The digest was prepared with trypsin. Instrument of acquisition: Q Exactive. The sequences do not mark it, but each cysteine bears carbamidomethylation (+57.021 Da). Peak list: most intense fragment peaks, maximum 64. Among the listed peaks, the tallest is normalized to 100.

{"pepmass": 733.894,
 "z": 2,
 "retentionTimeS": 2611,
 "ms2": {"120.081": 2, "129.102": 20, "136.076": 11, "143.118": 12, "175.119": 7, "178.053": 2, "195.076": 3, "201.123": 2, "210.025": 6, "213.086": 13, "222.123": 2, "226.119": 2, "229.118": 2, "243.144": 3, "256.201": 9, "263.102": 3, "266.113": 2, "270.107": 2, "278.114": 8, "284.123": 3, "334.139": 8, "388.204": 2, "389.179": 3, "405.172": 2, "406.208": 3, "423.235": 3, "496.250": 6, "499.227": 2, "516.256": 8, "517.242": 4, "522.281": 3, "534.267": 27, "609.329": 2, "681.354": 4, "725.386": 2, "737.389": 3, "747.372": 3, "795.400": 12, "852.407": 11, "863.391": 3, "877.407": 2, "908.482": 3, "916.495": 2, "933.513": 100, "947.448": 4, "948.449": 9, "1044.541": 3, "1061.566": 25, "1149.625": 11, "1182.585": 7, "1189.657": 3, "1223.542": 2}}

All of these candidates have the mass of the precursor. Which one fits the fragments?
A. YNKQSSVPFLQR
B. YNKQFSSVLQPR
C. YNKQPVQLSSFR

Option C: YNKQPVQLSSFR.

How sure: secure
Interpreted peaks: 175.119 is y1 +R | 496.250 is y4 +SSF | 609.329 is y5 +L | 737.389 is y6 +Q | 933.513 is y8 +PV | 1061.566 is y9 +Q | 1189.657 is y10 +K | 278.114 is b2 +YN | 406.208 is b3 +K | 534.267 is b4 +Q | 916.495 is y8-NH3 | 1044.541 is y9-NH3 | 522.281 is y9-H2O++ | 388.204 is b3-H2O | 389.179 is b3-NH3 | 516.256 is b4-H2O | 517.242 is b4-NH3 | 725.386 is p-NH3++ | 201.123 is LS internal | 226.119 is QP internal | 243.144 is NK internal | 120.081 is Imm-F | 136.076 is Imm-Y